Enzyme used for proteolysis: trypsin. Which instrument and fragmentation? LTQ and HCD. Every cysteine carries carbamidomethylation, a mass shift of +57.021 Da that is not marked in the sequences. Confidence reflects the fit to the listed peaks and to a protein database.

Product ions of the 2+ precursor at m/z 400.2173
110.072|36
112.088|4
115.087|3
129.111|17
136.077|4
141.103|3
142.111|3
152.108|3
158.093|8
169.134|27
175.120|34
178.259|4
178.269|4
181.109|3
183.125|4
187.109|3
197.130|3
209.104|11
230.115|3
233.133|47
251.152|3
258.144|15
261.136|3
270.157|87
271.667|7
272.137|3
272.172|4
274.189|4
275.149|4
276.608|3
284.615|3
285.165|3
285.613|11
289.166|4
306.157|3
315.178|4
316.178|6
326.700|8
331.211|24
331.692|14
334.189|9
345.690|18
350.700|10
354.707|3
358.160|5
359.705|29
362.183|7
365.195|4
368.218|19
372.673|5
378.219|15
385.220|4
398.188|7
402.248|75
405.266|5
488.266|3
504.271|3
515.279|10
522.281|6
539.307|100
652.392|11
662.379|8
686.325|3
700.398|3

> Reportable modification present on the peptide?
Yes. Mods: oxidation on M1.

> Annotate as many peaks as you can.
- 175.120: y1 +R
- 274.189: y2 +V
- 331.211: y3 +G
- 402.248: y4 +A
- 539.307: y5 +H
- 270.157: y5 2+
- 652.392: y6 +I
- 326.700: y6 2+
- 398.188: b3 +M(ox)IH
- 158.093: y1-NH3
- 385.220: y4-NH3
- 522.281: y5-NH3
- 197.130: b2-CH4SO
- 334.189: b3-CH4SO
- 233.133: a2
- 368.218: p-CH4SO 2+
- 181.109: int(HA-CO)
- 209.104: int(HA)
- 251.152: int(IH)
- 365.195: int(HAGV)
- 110.072: Imm-H
- 112.088: Imm-R-NH3

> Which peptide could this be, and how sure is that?
  M(ox)IHAGVR 0.99